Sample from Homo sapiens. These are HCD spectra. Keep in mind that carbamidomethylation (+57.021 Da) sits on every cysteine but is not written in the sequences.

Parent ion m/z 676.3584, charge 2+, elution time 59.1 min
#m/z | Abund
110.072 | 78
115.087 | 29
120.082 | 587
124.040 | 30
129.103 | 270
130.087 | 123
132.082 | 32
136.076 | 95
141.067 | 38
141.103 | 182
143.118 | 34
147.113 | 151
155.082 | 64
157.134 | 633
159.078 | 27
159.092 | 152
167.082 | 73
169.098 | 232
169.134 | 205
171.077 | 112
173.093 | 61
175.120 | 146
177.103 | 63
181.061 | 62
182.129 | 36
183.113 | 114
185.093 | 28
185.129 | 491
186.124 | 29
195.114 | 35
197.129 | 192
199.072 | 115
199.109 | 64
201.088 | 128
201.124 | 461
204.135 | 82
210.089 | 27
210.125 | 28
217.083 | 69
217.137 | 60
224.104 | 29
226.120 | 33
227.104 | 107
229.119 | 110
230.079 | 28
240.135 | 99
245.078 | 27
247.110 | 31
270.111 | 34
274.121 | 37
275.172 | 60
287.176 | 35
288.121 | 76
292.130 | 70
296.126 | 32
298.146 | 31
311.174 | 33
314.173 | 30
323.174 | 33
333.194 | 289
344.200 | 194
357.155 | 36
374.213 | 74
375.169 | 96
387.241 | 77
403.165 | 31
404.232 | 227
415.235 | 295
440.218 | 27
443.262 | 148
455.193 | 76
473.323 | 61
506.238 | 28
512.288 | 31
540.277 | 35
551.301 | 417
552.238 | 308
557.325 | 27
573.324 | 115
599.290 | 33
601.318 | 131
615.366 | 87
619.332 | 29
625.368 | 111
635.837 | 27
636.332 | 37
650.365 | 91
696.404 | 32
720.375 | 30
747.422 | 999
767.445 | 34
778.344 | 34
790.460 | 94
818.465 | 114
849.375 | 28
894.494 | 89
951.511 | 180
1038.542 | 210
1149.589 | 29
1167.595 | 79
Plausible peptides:
1. LAESGFPVFAWK (high, 99%)
Theoretical neutral mass: 1350.6972 Da
Precursor error: +3.7 ppm
Share of listed intensity explained: 59%
Backbone bonds with an ion: 10 of 11
Taxon: Homo sapiens
Peak identities:
- imm(F), 120.08
- y1-H2O+, 129.10
- y1-NH3+, 130.09
- y1+, 147.11
- a2+, 157.13
- imm(W), 159.09
- internal PV-CO, 169.13
- internal AE-CO, 173.09
- b2+, 185.13
- internal PV, 197.13
- internal ES-H2O, 199.07
- internal AE, 201.09
- internal ES, 217.08
- internal AES-H2O, 270.11
- internal SGF-H2O, 274.12
- internal AES, 288.12
- internal SGF, 292.13
- b3+, 314.17
- y2+, 333.19
- internal FPV, 344.20
- y6++, 374.21
- y3+, 404.23
- internal PVFA, 415.24
- b5-H2O+, 440.22
- y4+, 551.30
- internal PVFAW, 601.32
- y5+, 650.37
- y6+, 747.42
- y7+, 894.49
- y8+, 951.51
- y9+, 1038.54
- y10-H2O+, 1149.59
- y10+, 1167.60